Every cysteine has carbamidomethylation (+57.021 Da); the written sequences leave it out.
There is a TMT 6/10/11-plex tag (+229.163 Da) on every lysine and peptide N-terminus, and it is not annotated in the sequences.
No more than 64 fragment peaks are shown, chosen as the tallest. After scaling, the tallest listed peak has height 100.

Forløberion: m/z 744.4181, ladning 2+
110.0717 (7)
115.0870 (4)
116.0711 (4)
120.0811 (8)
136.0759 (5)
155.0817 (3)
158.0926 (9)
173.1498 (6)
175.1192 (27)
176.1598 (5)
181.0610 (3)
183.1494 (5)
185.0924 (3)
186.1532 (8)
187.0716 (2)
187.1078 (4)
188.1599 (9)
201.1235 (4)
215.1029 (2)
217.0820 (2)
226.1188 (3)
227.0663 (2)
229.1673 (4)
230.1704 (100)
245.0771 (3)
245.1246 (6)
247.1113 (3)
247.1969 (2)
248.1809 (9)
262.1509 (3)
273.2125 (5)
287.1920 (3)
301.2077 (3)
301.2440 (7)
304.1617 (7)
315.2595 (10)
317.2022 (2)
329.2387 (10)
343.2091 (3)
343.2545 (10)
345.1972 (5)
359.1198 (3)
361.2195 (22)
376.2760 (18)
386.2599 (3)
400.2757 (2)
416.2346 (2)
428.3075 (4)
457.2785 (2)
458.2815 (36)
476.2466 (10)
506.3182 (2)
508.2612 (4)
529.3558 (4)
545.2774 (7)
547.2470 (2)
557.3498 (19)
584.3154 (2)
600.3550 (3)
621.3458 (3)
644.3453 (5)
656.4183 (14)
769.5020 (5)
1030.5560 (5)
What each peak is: 175.12 y1 | 262.15 y2 | 361.22 y3 | 476.25 y4 | 1030.56 y10 | 343.25 b1 | 458.28 b2 | 557.35 b3 | 656.42 b4 | 769.50 b5 | 158.09 y1-17 | 245.12 y2-17 | 343.21 y3-18 | 315.26 a1 | 529.36 a3 | 359.12 internal AGDD | 230.17 intact tag
Best candidate: LDVVIAGDDVSR - secure, 99%
Formula: C61[13C]4H111N16[15N]O22 | Neutral mass: 1486.822 Da | Order taken from the database: A6-D8

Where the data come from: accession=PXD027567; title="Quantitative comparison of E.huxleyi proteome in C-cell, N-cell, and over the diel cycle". The biological material was derived from Emiliania huxleyi. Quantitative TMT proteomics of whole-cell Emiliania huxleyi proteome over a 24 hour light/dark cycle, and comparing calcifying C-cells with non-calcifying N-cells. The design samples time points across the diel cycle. Peptides were produced with trypsin as the protease. Fragment spectra were generated by HCD and measured on Q Exactive HF.